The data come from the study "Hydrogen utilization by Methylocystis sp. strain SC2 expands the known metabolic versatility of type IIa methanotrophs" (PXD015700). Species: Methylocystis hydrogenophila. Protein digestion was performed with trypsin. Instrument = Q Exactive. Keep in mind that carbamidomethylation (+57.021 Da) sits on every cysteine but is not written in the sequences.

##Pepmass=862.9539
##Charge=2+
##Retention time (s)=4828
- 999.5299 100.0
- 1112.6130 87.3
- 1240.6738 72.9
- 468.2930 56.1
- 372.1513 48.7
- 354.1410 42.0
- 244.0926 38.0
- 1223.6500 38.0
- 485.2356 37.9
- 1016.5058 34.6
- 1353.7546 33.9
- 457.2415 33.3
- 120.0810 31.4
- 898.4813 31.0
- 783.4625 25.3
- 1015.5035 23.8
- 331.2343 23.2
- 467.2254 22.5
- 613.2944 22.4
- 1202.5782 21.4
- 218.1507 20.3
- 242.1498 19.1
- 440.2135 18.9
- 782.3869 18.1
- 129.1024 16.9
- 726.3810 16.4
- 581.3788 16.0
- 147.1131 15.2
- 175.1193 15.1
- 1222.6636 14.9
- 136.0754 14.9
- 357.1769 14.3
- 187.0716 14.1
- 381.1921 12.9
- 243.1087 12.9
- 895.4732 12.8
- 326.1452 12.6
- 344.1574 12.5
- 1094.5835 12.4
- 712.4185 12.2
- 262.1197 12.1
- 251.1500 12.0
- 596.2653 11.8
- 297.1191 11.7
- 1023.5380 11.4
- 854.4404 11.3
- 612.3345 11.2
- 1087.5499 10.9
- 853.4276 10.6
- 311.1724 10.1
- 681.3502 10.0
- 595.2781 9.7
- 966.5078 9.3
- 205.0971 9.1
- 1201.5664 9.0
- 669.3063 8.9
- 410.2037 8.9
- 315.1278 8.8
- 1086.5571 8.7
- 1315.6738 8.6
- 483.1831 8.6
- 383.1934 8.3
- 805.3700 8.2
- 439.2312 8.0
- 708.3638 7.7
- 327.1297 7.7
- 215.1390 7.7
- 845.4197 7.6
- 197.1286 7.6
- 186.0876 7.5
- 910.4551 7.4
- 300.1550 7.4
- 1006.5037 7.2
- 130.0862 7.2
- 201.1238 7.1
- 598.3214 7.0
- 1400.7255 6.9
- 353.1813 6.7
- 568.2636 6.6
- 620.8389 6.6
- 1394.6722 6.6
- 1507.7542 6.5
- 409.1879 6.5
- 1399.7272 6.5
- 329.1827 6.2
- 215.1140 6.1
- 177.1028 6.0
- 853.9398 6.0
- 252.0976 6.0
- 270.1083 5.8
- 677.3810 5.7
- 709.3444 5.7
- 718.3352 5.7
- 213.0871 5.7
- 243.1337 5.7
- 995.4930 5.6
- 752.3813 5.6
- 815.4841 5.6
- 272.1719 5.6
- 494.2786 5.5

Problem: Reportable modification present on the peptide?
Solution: No.

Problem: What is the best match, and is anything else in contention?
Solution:
- GAGGEIQLTDAMIHLAK (very strong, 99%)

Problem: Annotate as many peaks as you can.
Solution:
129.10: y1-H2O
130.09: y1-NH3
147.11: y1
186.09: b3
187.07: int(GE)
197.13: int(LT-H2O)
201.12: y2-NH3
215.11: a4
215.14: int(LT)
218.15: y2
242.15: int(IQ)
243.11: b4
243.13: int(EI)
244.09: int(GGE)
251.15: int(IH)
300.16: int(GEI)
315.13: int(AGGE)
331.23: y3
344.16: a5
354.14: b5-H2O
357.18: int(GGEI)
372.15: b5
457.24: a6
467.23: b6-H2O
468.29: y4
485.24: b6
581.38: y5
595.28: b7-H2O
596.27: b7-NH3
613.29: b7
620.84: y11++
677.38: y12++
708.36: b8-H2O
712.42: y6
726.38: b8
783.46: y7
854.44: precursor-NH3++
898.48: y8
999.53: y9
1112.61: y10
1222.66: y11-H2O
1223.65: y11-NH3
1240.67: y11
1353.75: y12
1394.67: b14
1507.75: b15

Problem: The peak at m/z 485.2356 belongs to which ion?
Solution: m/z 485.2356 is due to b6, that is, the first 6 residues (GAGGEI), charge 1+.